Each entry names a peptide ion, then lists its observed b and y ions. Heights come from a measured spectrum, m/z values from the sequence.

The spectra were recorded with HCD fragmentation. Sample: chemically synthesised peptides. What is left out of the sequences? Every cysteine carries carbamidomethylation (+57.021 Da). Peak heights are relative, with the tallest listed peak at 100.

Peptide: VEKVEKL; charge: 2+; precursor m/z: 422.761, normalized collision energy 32
132.102 37 y1
229.118 53 b2
260.197 55 y2
308.705 18 y5++
357.213 75 b3
373.226 10 y6++
389.239 38 y3
456.282 27 b4
488.308 44 y4
585.324 15 b5
616.403 100 y5
713.419 4 b6
745.445 59 y6

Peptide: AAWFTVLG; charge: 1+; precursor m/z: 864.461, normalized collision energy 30
143.081 4 b2
189.123 13 y2
288.192 3 y3
329.161 100 b3
389.239 2 y4
476.229 25 b4
577.277 34 b5
676.345 17 b6
789.429 6 b7

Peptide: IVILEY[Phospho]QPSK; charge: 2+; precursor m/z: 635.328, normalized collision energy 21
147.113 3 y1
213.160 96 b2
326.244 54 b3
331.198 10 y3
439.328 19 b4
459.256 4 y4
472.710 8 y7++
529.252 100 y8++
568.370 11 b5
578.786 10 y9++
702.286 31 y5
811.400 3 b6
831.328 63 y6
939.459 5 b7
944.412 96 y7
1057.497 99 y8
1123.543 2 b9
1156.565 4 y9

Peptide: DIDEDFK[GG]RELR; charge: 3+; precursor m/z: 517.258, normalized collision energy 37
175.119 11 y1
229.118 5 b2
288.203 17 y2
344.145 1 b3
408.246 2 y5++
417.246 4 y3
481.780 29 y6++
539.294 12 y7++
603.815 31 y8++
661.328 100 y9++

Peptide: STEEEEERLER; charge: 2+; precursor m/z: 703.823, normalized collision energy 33
175.119 100 y1
189.087 21 b2
304.162 11 y2
318.130 8 b3
351.698 32 y5++
416.220 28 y6++
417.246 18 y3
447.172 9 b4
480.741 41 y7++
495.704 2 b8++
545.262 61 y8++
573.347 17 y4
576.215 5 b5
609.784 13 y9++
660.307 10 y10++
702.389 10 y5
705.257 5 b6
831.432 3 y6
834.300 2 b7
960.474 3 y7
990.401 10 b8
1089.517 1 y8
1103.485 6 b9
1218.560 1 y9
1232.528 41 b10

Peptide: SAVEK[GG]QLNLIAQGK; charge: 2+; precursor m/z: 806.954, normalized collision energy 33
147.113 8 y1
159.076 21 b2
204.134 50 y2
258.145 27 b3
332.193 30 y3
387.187 10 b4
403.230 100 y4
516.314 35 y5
549.301 2 b9++
613.864 16 y10++
678.386 6 y11++
727.920 5 y12++
743.441 41 y7
757.384 6 b6
763.438 1 y13++
856.525 44 y8
870.468 7 b7
984.584 41 y9
1097.595 8 b9
1210.679 4 b10
1226.722 19 y10
1281.716 2 b11
1355.764 12 y11
1409.775 1 b12
1454.833 2 y12

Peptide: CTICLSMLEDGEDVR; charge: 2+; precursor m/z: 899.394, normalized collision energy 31
175.119 23 y1
262.086 48 b2
274.187 84 y2
375.170 30 b3
389.214 5 y3
535.200 19 b4
575.278 52 y5
690.305 24 y6
819.348 38 y7
932.432 50 y8
1063.472 43 y9
1150.505 100 y10
1263.589 37 y11
1423.619 41 y12
1536.703 9 y13

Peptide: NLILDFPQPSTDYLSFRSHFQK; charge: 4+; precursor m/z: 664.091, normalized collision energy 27
147.113 2 y1
228.134 12 b2
275.171 1 y2
341.218 9 b3
422.240 2 y3
454.302 1 b4
559.299 1 y4
569.329 3 b5
571.618 15 y14+++
646.655 14 y16+++
656.844 3 y10++
695.678 8 y17+++
714.357 4 y11++
716.398 11 b6
764.881 6 y12++
793.730 2 b20+++
808.397 7 y13++
856.923 100 y14++
920.952 2 y15++
941.509 1 b8
969.479 18 y16++
1043.013 3 y17++
1100.526 6 y18++
1157.069 2 y19++
1312.680 1 y10

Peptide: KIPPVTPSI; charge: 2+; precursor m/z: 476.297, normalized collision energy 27
132.102 16 y1
219.134 12 y2
242.186 22 b2
316.187 100 y3
318.708 2 b6++
339.239 8 b3
367.234 2 b7++
417.234 18 y4
535.360 16 b5
613.356 17 y6
636.408 69 b6
710.408 83 y7
733.461 1 b7
820.493 21 b8

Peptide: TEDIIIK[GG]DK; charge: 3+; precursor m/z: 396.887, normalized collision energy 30
147.113 7 y1
231.098 25 b2
262.140 24 y2
309.184 2 y4++
346.124 100 b3
459.209 35 b4
504.278 83 y3
544.303 4 y8++
572.293 5 b5
617.362 47 y4
730.446 11 y5